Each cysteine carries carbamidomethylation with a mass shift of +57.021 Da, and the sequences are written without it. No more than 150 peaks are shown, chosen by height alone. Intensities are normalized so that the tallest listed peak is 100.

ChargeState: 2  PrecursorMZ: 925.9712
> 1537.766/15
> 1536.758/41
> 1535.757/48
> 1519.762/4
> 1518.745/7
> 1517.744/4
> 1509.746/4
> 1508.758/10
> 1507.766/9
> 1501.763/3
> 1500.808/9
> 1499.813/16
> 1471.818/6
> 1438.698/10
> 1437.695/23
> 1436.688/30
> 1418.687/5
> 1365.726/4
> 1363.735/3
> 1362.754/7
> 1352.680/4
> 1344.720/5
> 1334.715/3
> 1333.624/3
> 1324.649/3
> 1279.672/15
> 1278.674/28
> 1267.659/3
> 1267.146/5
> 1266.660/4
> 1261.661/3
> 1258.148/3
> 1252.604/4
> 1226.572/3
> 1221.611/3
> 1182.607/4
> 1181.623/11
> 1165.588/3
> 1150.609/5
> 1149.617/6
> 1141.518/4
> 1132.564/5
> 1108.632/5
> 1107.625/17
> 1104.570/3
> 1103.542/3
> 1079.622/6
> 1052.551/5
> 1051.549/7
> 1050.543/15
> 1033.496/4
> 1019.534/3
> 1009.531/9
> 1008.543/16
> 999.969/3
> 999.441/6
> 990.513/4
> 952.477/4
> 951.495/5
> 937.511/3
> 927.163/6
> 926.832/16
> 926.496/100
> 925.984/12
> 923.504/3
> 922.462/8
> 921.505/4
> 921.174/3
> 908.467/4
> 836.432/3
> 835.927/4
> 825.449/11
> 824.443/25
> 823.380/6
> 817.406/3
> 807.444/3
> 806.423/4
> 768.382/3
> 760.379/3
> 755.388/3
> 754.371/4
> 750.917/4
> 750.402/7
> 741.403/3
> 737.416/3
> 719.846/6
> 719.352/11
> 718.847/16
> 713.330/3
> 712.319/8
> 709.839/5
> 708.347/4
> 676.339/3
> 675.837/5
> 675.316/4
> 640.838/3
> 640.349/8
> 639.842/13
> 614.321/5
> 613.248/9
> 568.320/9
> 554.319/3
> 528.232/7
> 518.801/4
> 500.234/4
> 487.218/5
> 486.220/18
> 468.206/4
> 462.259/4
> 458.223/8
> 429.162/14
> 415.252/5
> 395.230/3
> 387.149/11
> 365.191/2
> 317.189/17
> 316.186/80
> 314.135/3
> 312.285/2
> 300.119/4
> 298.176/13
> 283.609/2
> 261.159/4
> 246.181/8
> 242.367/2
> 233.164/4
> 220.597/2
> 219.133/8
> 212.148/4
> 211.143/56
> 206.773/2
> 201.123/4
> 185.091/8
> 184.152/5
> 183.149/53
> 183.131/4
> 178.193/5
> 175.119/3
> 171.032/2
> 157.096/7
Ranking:
1. SPSDVKPLPSPDTDVPLS	0.99
Modifications: none
Elemental formula: C81H131N19O30
Theoretical neutral mass: 1849.9309 Da
Precursor error: -1.7 ppm
Matched intensity: 42%
Cleavages seen: 10 of 17
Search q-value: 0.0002
From protein: Glycophorin-A (GYPA, P02724)
Species: Homo sapiens
Termini: one end was not made by the enzyme
Annotation: y3 at 316.186; b15 at 1535.757; b15 isotope at 1536.758; b14 at 1436.688; b8 at 824.443; b14 isotope at 1437.695; b5 at 486.220; y3 isotope at 317.189; b14^2+ at 718.847; b10 at 1008.543; b15 2nd isotope at 1537.766; internal PDTD at 429.162; y3-18 at 298.176; b14^2+ isotope at 719.352; b8 isotope at 825.449; b4 at 387.149; a15 isotope at 1508.758; b14 2nd isotope at 1438.698; internal PSPDTD at 613.248; a15 at 1507.766; a5 at 458.223; b2 at 185.091; y2 at 219.133; internal PDTDV at 528.232; a2 at 157.096; b15-17 at 1518.745; y4 at 415.252; b14-18 at 1418.687; b6 at 614.321; b14-18^2+ at 709.839; b5-18 at 468.206; b15-18 at 1517.744; b10-18 at 990.513; y13 at 1365.726; y2-18 at 201.123; internal PSD at 300.119; b9 at 921.505; b15^2+ at 768.382; internal PLPS at 395.230; internal PDT at 314.135

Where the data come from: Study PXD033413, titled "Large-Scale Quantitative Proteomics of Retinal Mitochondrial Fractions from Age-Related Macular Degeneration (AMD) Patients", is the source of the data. Source species: Homo sapiens. The proteins were cleaved with trypsin. Instrument of acquisition: Orbitrap Fusion Lumos.